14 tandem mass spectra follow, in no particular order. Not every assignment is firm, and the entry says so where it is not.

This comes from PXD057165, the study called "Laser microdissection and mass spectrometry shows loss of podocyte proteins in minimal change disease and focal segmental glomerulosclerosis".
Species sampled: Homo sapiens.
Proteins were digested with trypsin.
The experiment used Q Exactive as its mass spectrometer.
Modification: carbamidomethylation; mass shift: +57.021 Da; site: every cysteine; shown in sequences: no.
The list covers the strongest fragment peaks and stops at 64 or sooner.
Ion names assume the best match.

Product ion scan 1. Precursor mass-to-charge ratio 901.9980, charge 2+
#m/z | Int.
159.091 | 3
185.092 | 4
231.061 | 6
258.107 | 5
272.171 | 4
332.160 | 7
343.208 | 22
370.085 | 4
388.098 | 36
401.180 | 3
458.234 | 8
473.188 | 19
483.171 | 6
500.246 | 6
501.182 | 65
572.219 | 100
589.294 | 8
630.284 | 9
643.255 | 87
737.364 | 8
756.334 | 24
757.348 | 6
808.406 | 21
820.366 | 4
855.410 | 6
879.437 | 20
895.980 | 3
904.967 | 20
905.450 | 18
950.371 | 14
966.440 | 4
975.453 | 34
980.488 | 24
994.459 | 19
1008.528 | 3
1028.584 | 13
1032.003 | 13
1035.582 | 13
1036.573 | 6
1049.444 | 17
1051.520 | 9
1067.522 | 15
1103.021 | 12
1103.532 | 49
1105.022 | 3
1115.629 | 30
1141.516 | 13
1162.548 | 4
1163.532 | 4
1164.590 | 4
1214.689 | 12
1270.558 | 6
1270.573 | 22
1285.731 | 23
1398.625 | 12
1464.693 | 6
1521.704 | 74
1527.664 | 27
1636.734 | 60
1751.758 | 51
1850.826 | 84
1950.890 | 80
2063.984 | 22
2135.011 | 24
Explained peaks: {"185.09": "b2", "332.16": "b3", "401.18": "b4-H2O", "500.25": "b5-H2O", "589.29": "b6", "1028.58": "y9", "1115.63": "y10", "1214.69": "y11", "1285.73": "y12"}
Call: SPFSVAVSPSLDLSKIK[+27.9949]
Match confidence: possible
Close rivals: none close

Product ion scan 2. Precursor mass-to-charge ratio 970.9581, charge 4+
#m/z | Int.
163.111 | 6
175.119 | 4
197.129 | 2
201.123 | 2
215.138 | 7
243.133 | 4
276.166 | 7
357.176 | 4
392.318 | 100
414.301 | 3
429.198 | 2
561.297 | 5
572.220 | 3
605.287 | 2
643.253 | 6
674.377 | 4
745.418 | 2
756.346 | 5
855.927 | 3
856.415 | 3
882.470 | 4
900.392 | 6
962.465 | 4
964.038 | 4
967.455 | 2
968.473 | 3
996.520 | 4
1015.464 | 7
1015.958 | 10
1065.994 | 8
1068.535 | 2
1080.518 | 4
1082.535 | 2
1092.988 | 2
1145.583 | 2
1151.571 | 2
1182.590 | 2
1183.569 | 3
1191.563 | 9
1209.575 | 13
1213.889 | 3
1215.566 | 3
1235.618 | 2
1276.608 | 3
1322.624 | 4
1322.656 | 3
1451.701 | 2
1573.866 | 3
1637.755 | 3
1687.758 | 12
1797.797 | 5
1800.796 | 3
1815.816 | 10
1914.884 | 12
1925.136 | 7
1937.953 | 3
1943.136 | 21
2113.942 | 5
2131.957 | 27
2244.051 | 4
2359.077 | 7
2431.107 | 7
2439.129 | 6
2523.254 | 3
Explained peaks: {"175.12": "y1", "215.14": "a2", "243.13": "b2", "429.20": "b4", "561.30": "y5", "605.29": "b11(2+)", "674.38": "y6", "745.42": "y7", "882.47": "y8", "962.47": "b9-H2O", "996.52": "y9", "1015.46": "y18(2+)", "1015.96": "y18(2+)+i", "1065.99": "y19(2+)", "1182.59": "y11", "1191.56": "b11-H2O", "1209.58": "b11", "1215.57": "y22(2+)", "1322.66": "b12", "1451.70": "b13", "1637.76": "b15", "1687.76": "y15", "1797.80": "y16-H2O", "1815.82": "y16", "1914.88": "y17", "2113.94": "y19-NH3", "2244.05": "y20", "2359.08": "y21"}
Call: EIGEATEHLTQLEADLTDVQDENFN[+0.9840]ANHALSGLER
Match confidence: possible
Close rivals: EIGEATEHLTQLEADLTDVQDENFNAN[+0.9840]HALSGLER - unlikely; EIGEATEHLTQLEADLTDVQDEN[+0.9840]FNANHALSGLER - unlikely
The doubt is over which residue is modified.

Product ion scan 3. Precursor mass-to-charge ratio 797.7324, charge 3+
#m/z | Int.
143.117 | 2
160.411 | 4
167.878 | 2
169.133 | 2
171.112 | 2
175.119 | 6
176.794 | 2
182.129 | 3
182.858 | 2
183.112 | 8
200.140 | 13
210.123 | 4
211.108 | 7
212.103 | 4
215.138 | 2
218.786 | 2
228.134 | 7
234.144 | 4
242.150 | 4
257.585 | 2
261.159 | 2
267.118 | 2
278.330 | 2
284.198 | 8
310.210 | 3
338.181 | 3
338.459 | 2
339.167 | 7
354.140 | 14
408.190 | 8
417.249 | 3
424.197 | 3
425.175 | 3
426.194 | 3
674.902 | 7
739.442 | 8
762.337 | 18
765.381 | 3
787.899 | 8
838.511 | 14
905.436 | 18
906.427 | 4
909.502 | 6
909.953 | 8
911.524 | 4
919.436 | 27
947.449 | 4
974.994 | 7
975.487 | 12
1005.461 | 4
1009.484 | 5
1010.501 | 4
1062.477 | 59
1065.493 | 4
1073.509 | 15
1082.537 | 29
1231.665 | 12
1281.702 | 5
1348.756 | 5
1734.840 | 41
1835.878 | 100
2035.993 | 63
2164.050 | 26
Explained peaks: {"175.12": "y1", "200.14": "a2", "210.12": "b2-H2O", "211.11": "b2-NH3", "215.14": "int. LT", "228.13": "b2", "338.18": "b3-H2O", "339.17": "b3-NH3", "417.25": "y3", "426.19": "b4-NH3", "787.90": "y14(2+)", "905.44": "y8", "974.99": "y17(2+)", "975.49": "y17(2+)+i", "1009.48": "y18-H2O(2+)", "1073.51": "y19-H2O(2+)", "1082.54": "y19(2+)", "1231.67": "y11", "1734.84": "y15", "1835.88": "y16", "2035.99": "y18", "2164.05": "y19"}
Call: QVQSLTCEVDALK[+14.0157]GTNESLER
Match confidence: possible
Close rivals: QVQSLTCEVDALKGTNE[+14.0157]SLER - unlikely
The doubt is over which residue is modified.

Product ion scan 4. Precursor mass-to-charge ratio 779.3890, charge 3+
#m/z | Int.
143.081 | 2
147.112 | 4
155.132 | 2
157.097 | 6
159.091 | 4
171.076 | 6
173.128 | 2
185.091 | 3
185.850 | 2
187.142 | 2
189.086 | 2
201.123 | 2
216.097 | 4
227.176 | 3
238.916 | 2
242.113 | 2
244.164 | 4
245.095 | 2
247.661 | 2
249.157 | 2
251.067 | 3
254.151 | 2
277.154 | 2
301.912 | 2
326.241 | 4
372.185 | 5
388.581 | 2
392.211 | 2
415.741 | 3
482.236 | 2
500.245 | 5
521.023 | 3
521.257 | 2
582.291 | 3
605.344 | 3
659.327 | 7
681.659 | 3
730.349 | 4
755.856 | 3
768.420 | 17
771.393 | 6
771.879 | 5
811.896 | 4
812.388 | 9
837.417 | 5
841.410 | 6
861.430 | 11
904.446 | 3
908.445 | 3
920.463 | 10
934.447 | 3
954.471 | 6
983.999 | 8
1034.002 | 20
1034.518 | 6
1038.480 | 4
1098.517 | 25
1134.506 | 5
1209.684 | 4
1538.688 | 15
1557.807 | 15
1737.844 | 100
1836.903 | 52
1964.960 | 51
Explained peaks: {"157.10": "b2", "216.10": "int. NT", "249.16": "int. YI-CO", "277.15": "int. YI", "372.19": "b4", "482.24": "b6-H2O", "500.25": "b6", "582.29": "b7-NH3", "659.33": "y11(2+)", "768.42": "y7", "954.47": "y17(2+)", "1737.84": "y15", "1836.90": "y16", "1964.96": "y18"}
Call: GVNTGAVGSYIYDRDPEGK[+14.0157]VQP
Match confidence: unlikely
Close rivals: GVNTGAVGSYIYDRDPE[+14.0157]GKVQP - unlikely
The doubt is over which residue is modified.

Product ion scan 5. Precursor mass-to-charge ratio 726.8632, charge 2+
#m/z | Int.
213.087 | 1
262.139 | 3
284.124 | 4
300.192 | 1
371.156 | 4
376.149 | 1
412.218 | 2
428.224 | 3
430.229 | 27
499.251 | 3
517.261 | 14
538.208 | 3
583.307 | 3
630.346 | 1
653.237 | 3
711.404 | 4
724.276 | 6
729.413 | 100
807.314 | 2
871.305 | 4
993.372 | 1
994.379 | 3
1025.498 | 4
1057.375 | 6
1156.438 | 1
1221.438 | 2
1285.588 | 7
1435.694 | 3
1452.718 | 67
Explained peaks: no assignments
Call: not identified

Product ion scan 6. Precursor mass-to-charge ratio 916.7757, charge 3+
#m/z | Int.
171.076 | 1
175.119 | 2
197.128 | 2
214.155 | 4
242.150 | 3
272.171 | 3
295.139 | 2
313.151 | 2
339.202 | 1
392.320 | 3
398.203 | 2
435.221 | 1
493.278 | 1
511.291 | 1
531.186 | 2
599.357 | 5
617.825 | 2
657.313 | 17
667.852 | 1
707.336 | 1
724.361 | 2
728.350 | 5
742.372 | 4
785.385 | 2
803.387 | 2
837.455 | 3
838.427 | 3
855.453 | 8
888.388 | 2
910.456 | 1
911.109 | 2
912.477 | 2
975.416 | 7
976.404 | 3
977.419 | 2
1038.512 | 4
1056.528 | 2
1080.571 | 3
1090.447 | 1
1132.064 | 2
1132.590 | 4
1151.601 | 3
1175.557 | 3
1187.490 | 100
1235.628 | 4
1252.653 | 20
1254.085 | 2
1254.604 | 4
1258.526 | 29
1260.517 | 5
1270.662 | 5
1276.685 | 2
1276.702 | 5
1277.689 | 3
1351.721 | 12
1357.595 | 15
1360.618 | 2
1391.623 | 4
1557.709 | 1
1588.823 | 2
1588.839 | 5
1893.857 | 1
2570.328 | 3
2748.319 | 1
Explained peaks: no assignments
Call: unidentified

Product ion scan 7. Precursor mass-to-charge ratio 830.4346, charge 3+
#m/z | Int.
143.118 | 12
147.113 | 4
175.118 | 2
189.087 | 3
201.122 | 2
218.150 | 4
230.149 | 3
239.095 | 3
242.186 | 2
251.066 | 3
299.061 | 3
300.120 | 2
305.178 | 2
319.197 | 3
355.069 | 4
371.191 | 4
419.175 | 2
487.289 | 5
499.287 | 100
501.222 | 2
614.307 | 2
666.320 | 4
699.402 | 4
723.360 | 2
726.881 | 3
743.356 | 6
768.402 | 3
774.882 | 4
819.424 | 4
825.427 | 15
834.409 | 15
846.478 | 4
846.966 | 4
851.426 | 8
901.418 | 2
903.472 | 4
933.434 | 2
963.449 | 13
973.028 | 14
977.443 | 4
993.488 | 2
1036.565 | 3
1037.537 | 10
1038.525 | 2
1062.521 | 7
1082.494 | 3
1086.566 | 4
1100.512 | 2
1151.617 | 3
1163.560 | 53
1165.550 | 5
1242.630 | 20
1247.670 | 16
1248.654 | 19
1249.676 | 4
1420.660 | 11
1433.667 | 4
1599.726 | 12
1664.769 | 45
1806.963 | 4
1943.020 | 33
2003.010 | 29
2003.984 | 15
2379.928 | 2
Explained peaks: {"147.11": "y1", "189.09": "b2", "201.12": "y2-NH3", "218.15": "y2", "300.12": "b3-H2O", "319.20": "y3", "419.18": "b4", "487.29": "y5", "666.32": "b6-H2O", "726.88": "b13(2+)", "834.41": "y8-NH3", "851.43": "y8", "903.47": "y17(2+)", "993.49": "b18-NH3(2+)", "1037.54": "y10", "1082.49": "b10-H2O", "1086.57": "y20(2+)", "1100.51": "b10", "1163.56": "b22-NH3(2+)", "1242.63": "b11", "1247.67": "y12", "1943.02": "y18", "2003.01": "b18"}
Call: TSETKHDTSLK[+14.0157]PISVSYNPATAK
Match confidence: probable
Close rivals: none close
Monoisotopic mass: 2488.2809 Da; Share of listed intensity explained: 39%; Cleavages seen: 13 of 22; Protein: Carbonic anhydrase 1 (CA1, P00915); Residues: 36-58; Species: Homo sapiens; Residues the ladder does not order: T1-S2, D7-L10, P12-I13, S14-V15, S16-N18, P19-A20

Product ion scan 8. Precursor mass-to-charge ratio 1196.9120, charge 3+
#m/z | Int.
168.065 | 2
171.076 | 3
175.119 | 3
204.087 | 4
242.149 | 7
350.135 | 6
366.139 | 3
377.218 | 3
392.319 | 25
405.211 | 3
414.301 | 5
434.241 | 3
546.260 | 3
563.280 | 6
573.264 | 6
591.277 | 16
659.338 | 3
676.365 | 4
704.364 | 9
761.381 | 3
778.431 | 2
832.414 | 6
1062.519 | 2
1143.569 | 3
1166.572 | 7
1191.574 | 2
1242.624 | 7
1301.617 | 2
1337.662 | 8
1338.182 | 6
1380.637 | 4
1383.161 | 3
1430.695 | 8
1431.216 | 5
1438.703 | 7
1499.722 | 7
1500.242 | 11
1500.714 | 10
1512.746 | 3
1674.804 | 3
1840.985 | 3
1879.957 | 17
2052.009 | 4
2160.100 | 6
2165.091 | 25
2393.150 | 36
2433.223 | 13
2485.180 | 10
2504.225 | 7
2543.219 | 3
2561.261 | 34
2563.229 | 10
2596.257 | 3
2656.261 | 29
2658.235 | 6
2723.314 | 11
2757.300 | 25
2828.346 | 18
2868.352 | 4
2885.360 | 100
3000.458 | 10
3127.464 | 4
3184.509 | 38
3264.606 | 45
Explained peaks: no assignments
Call: unknown

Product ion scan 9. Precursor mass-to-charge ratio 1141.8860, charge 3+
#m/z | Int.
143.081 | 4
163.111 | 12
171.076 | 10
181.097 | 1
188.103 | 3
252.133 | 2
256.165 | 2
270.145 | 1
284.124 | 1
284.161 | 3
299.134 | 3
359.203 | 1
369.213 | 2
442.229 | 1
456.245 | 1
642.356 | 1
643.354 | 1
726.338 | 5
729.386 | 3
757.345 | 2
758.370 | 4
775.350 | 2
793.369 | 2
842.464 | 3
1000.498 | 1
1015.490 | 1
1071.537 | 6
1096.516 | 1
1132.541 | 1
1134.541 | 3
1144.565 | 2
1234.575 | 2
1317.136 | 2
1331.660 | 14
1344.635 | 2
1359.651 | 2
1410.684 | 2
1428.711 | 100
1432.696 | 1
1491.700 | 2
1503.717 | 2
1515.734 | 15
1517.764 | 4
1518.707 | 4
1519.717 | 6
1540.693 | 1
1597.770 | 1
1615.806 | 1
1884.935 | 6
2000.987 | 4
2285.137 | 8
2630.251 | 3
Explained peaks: {"252.13": "int. PTA-H2O", "270.15": "int. PTA", "284.16": "int. VSP", "359.20": "y3", "369.21": "int. PTAV", "442.23": "b5", "456.25": "int. PTAVS", "642.36": "y6", "729.39": "y7", "758.37": "y15(2+)", "775.35": "b8-H2O", "793.37": "b8", "842.46": "y8", "1071.54": "y11", "1331.66": "y13", "1359.65": "y27(2+)", "1410.68": "y14-H2O", "1428.71": "y14", "1491.70": "y29(2+)", "1515.73": "y15", "1540.69": "b15", "1597.77": "y16-NH3"}
Call: SSPGLYTSPGQDSLQPTAVSPPYGGDISPVSPSR plus a sodium ion in place of a proton (+21.982 Da), site not determined
Match confidence: possible
Close rivals: none close

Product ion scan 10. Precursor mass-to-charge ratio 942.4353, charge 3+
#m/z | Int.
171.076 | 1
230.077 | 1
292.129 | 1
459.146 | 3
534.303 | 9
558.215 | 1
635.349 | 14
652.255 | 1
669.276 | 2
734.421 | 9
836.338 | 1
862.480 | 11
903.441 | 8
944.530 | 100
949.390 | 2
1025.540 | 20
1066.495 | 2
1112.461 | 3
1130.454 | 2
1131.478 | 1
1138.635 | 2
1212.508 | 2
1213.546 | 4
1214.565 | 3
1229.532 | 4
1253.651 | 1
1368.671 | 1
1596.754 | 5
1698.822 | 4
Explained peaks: {"230.08": "int. NN[+0.9840]", "292.13": "int. YQ", "459.15": "int. NNN[+0.9840]D", "534.30": "y4", "635.35": "y5", "652.26": "b6-NH3", "669.28": "b6", "734.42": "y6", "862.48": "y7", "949.39": "b9-H2O", "1025.54": "y8", "1112.46": "b10-H2O", "1130.45": "b10", "1138.64": "y9", "1212.51": "b11-NH3", "1229.53": "b11", "1253.65": "y10", "1368.67": "y11", "1596.75": "y13"}
Call: QATAHCPNSYVNNN[+0.9840]DIYQVTPVYR
Match confidence: likely
Close rivals: QATAHCPNSYVN[+0.9840]NNDIYQVTPVYR - unlikely; QATAHCPNSYVNN[+0.9840]NDIYQVTPVYR - unlikely
The doubt is over which residue is modified.
Protein: Tubulointerstitial nephritis antigen-like (TINAGL1, Q9GZM7); Residues: 322-345; Species: Homo sapiens

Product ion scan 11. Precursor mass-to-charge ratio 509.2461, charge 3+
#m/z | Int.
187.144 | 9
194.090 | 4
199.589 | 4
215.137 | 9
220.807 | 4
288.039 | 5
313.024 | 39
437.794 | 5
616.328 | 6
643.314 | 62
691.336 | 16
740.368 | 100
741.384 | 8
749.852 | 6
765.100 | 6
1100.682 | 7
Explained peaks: no assignments
Call: unassigned

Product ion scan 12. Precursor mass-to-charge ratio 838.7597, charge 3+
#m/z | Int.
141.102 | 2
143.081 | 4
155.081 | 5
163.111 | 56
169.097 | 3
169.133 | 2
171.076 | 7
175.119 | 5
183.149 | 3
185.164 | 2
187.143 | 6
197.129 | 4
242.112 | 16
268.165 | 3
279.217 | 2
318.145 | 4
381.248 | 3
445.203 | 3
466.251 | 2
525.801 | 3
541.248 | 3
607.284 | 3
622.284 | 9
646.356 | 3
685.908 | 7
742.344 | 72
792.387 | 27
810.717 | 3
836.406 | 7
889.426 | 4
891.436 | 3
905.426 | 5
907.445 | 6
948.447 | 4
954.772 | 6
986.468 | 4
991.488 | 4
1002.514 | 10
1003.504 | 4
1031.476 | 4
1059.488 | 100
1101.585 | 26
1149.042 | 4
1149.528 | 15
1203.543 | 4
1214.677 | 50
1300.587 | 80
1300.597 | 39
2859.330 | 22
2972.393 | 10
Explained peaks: {"143.08": "int. P[+15.9949]G-CO", "155.08": "int. GP", "169.13": "int. VP-CO", "171.08": "int. P[+15.9949]G", "175.12": "y1", "185.16": "a2", "197.13": "int. VP", "242.11": "int. PGS", "268.17": "int. GLP", "318.15": "int. P[+15.9949]GF", "445.20": "y8(2+)", "742.34": "y7", "889.43": "y8", "1059.49": "y10", "1101.59": "b12", "1203.54": "y12", "1214.68": "b13", "1300.59": "y13"}
Call: IVPLP[+15.9949]GPPGAEGLPGSP[+15.9949]GFP[+15.9949]GPQGDR
Match confidence: unlikely
Close rivals: IVPLPGPP[+15.9949]GAEGLPGSP[+15.9949]GFP[+15.9949]GPQGDR - unlikely
The doubt is over which residue is modified.

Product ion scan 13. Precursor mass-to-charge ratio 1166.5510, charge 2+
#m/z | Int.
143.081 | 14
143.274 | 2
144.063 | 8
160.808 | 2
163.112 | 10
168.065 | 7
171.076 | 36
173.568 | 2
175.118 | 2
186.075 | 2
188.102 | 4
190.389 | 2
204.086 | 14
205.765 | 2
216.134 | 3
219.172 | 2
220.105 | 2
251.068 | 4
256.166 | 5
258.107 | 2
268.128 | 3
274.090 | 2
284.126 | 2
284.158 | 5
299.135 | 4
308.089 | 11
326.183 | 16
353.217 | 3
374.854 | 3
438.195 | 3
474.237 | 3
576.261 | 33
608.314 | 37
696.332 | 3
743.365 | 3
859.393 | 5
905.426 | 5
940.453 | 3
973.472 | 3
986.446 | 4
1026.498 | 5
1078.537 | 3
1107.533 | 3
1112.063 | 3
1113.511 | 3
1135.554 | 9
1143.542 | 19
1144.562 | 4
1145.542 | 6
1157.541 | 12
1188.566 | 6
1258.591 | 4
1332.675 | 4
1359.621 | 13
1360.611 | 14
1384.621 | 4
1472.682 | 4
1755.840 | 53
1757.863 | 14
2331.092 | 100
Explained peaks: {"175.12": "y1", "216.13": "b2", "576.26": "b6", "608.31": "y6", "859.39": "b8", "1113.51": "y21-H2O(2+)", "1143.54": "y11", "1157.54": "prec-NH3(2+)", "1188.57": "b11", "1258.59": "y12", "1359.62": "y13", "1472.68": "y14", "1755.84": "y16", "2331.09": "prec"}
Call: SKSTGDPWLTDGSYLDGTGFAR selected as M+1
Match confidence: probable
Close rivals: none close
Monoisotopic mass: 2330.0815 Da; Share of listed intensity explained: 53%; Cleavages seen: 8 of 21; Protein: Laminin subunit alpha-5 (LAMA5, O15230); Residues: 2932-2953; Species: Homo sapiens; Residues the ladder does not order: S1-K2, S3-D6, P7-W8, G12-D16, G17-A21

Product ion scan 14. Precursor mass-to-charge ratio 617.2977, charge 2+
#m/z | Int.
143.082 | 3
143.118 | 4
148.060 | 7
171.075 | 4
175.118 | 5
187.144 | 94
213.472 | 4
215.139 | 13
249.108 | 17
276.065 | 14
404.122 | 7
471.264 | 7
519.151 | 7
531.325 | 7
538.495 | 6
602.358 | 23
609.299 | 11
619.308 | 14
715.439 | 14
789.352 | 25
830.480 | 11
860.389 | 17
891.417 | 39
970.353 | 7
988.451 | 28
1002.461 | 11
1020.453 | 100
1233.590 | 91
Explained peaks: {"276.07": "b2", "404.12": "b3", "471.26": "y9-NH3(2+)", "519.15": "b4", "531.33": "y5", "602.36": "y6", "715.44": "y7", "830.48": "y8", "1233.59": "prec"}
Call: DCQDIANK[+14.0157]GAK
Match confidence: likely
Close rivals: DCQDIANKGAK[+14.0157] - unlikely
The doubt is over which residue is modified.
Protein: Fibrinogen gamma chain (FGG, P02679); Residues: 178-188; Species: Homo sapiens